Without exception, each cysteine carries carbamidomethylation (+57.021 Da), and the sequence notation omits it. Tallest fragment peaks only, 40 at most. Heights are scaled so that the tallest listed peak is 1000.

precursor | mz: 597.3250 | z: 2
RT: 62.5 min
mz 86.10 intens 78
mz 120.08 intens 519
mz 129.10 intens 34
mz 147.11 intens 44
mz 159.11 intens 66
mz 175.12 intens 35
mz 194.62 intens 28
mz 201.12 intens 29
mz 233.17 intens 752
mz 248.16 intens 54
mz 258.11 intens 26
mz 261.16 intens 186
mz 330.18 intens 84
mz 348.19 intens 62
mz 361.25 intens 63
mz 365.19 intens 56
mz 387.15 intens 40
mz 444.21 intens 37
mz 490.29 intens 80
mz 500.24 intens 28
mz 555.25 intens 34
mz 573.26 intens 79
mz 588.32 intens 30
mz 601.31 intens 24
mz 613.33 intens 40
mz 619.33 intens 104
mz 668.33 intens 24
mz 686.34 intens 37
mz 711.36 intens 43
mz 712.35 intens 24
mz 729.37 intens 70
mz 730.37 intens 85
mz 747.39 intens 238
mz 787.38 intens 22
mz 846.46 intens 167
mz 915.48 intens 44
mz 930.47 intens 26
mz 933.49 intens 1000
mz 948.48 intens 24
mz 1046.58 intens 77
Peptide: FLSVQEELTK
Reliability: confident
PTMs: none
Error: +1.2 ppm
Explained intensity: 86%
Bonds covered: 9 of 9
Observed mass: 1192.635 Da
Residues the ladder does not order: none
What each peak is: y8 = 933.49, a2 = 233.17, Imm-F = 120.08, y6 = 747.39, b2 = 261.16, y7 = 846.46, y5 = 619.33, y6-NH3 = 730.37, b3-H2O = 330.18, y4 = 490.29, Imm-L/I = 86.10, y9 = 1046.58, y6-H2O = 729.37, y3 = 361.25, b3 = 348.19, y2 = 248.16, y1 = 147.11, y8-H2O = 915.48, int QEE = 387.15, y1-H2O = 129.10, parent-H2O++ = 588.32, int LS = 201.12, int QE = 258.11

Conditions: The sample was prepared from Lathyrus oleraceus. Sample conditions: material: chloroplast membrane fraction; extract: sucrose gradient membrane fraction, in-gel tryptic digest. Peptides were produced with trypsin as the protease. Run on Orbitrap Eclipse.